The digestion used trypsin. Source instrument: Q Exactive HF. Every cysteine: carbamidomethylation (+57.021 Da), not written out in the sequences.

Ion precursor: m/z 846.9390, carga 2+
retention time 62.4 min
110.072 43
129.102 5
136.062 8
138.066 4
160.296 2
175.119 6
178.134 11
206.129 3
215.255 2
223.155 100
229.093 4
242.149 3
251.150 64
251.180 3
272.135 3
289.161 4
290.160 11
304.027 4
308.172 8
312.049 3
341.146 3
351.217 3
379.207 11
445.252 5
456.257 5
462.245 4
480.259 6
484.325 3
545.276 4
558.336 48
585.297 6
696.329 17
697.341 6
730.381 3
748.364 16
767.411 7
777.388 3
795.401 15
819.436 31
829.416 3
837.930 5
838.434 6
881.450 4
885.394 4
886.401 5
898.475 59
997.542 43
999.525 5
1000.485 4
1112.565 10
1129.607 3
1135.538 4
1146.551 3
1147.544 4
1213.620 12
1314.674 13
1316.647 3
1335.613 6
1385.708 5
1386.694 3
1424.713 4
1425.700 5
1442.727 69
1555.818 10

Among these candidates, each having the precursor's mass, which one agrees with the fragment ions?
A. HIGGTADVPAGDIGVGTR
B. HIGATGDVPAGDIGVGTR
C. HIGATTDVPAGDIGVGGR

C
For the b and y ions, the match counts are 6 for A, 10 for B and 20 for C.

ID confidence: secure, 99%
What each peak is:
imm. H: 110.072
y1: 175.119
a2: 223.155
internal-IGA: 242.149
b2: 251.150
y3-NH3: 272.135
y3: 289.161
b3-H2O: 290.160
b3: 308.172
internal-PAGD: 341.146
a4: 351.217
b4: 379.207
y5: 445.252
b5-H2O: 462.245
b5: 480.259
y6: 558.336
b7: 696.329
y8: 730.381
a8: 767.411
b8-H2O: 777.388
b8: 795.401
precursor-H2O++: 837.930
precursor-NH3++: 838.434
y10-NH3: 881.450
y10: 898.475
y11: 997.542
y12: 1112.565
b12: 1135.538
y13: 1213.620
y14: 1314.674
y15: 1385.708
b15-H2O: 1386.694
y16-H2O: 1424.713
y16-NH3: 1425.700
y16: 1442.727
y17: 1555.818